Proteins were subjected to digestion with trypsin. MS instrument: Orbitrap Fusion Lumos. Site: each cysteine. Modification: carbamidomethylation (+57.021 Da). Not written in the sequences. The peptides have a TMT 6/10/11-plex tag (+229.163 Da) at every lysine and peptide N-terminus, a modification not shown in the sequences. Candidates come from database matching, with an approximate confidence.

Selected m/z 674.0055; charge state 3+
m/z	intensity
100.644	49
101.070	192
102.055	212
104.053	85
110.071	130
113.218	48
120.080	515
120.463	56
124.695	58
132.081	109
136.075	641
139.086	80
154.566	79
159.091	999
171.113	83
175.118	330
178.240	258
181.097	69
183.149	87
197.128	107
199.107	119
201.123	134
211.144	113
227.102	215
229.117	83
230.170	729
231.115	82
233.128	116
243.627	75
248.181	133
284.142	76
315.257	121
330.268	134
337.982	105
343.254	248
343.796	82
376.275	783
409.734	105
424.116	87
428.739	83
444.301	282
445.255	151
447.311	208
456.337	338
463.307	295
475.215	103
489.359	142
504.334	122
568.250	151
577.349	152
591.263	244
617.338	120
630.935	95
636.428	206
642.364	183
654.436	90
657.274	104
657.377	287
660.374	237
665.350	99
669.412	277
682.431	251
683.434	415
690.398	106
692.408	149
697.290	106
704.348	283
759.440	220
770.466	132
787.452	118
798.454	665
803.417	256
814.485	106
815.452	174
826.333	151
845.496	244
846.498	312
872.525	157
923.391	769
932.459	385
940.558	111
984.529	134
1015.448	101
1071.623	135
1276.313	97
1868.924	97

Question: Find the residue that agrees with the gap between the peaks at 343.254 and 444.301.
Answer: Gap: 101.047 | Match: threonine (T) | Residue mass: 101.048

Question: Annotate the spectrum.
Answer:
y1	175.118
y4	568.250
y5	697.290
y6	826.333
y7	923.391
b1	343.254
b2	444.301
b4	669.412
b5	798.454
b6	984.529
a1	315.257
imm(Q)	101.070
imm(E)	102.055
imm(M)	104.053
imm(F)	120.080
imm(W)	159.091
whole tag	230.170

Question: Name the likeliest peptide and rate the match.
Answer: LTPQEWLPEEFMDR
Assignment confidence: 99%